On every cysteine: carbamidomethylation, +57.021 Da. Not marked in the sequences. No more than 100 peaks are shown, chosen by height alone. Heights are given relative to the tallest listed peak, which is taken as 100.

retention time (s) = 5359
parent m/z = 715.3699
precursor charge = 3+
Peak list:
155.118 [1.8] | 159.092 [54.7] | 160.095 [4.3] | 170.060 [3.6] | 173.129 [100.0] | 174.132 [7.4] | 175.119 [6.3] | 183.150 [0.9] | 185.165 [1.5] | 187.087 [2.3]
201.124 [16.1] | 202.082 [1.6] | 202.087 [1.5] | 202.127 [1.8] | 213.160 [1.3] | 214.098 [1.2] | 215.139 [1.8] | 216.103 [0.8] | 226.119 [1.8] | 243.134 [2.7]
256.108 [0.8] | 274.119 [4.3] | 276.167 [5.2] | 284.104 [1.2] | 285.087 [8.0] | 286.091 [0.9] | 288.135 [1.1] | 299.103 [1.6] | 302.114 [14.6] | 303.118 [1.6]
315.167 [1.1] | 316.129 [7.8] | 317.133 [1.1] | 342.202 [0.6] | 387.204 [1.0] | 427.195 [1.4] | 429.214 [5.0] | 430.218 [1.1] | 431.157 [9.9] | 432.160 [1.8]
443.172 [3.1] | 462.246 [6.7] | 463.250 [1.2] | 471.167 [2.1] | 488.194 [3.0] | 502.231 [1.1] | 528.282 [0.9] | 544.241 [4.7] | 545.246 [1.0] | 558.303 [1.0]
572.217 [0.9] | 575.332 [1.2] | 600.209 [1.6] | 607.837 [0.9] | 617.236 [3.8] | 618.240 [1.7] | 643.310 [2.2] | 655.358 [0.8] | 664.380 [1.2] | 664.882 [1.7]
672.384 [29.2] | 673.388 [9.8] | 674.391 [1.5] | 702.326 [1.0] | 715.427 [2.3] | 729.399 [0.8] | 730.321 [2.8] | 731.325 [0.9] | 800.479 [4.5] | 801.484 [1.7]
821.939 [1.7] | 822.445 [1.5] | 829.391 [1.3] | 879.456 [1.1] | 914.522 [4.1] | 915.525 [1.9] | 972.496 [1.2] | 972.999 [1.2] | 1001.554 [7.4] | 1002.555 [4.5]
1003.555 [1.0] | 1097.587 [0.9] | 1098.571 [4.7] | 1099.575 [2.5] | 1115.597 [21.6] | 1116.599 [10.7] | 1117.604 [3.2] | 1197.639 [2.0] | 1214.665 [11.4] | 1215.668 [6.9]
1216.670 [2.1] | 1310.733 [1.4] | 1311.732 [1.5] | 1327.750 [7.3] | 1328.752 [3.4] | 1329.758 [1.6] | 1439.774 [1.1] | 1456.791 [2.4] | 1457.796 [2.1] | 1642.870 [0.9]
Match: TVWDWELVNSNKPIWTR (confident, 99%)
Mods: none
Formula: C100H146N26O27
Monoisotopic mass: 2143.0851 Da
Precursor mass error: +1.3 ppm
Cleavages seen: 15 of 16
Measured neutral mass: 2143.088 Da
Residues the ladder does not order: T1-V2
Peak assignments: y1 (175.119), y2 (276.167), y3 (462.246), y4 (575.332), y5 (672.384), y6 (800.479), y7 (914.522), y8 (1001.554), y9 (1115.597), y9 2+ (558.303), y10 (1214.665), y10 2+ (607.837), y11 (1327.750), y11 2+ (664.380), y12 (1456.791), y13 (1642.870), y13 2+ (821.939), y14 2+ (879.456), y15 2+ (972.496), b2 (201.124), b3 (387.204), b4 (502.231), y5-NH3 (655.358), y9-H2O (1097.587), y9-NH3 (1098.571), y10-NH3 (1197.639), y11-NH3 (1310.733), y12-NH3 (1439.774), a2 (173.129), LV-CO internal (185.165), NS internal (202.082), LV internal (213.160), EL-CO internal (215.139), EL internal (243.134), WD-CO internal (274.119), WT internal (288.135), WD internal (302.114), WE internal (316.129), ELV internal (342.202), WEL internal (429.214), DWE internal (431.157), WDW internal (488.194), WELV internal (528.282), DWEL internal (544.241), WDWE internal (617.236), imm W (159.092), imm W isotope (160.095), a2 isotope (174.132), b2 isotope (202.127), WD internal isotope (303.118), WE internal isotope (317.133), WEL internal isotope (430.218), DWE internal isotope (432.160), y3 isotope (463.250), DWEL internal isotope (545.246), WDWE internal isotope (618.240), y11 2+ isotope (664.882), y5 isotope (673.388), y5 2nd isotope (674.391), y6 isotope (801.484), y13 2+ isotope (822.445), y7 isotope (915.525), y15 2+ isotope (972.999), y8 isotope (1002.555), y8 2nd isotope (1003.555), y9-NH3 isotope (1099.575), y9 isotope (1116.599), y9 2nd isotope (1117.604), y10 isotope (1215.668), y10 2nd isotope (1216.670), y11-NH3 isotope (1311.732), y11 isotope (1328.752), y11 2nd isotope (1329.758), y12 isotope (1457.796)

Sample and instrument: Digested with trypsin. The mass spectrometer used for acquisition was Q Exactive.